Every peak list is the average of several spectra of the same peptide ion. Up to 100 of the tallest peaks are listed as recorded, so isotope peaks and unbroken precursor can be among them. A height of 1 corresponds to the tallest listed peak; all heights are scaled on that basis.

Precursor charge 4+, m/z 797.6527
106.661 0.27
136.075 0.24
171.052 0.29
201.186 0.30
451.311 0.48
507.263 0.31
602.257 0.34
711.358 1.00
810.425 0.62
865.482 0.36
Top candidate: [+304.2054]-SDGFVVQTGDPEGPAEGFIDPSTEK[+304.2054]
Posterior probability: 60%
Assignments:
- 451.311: y1+
- 865.482: y5+
- 507.263: b2+
- 711.358: b4+
- 810.425: b5+

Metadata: Sample species: Arabidopsis thaliana. Dissociation method: HCD.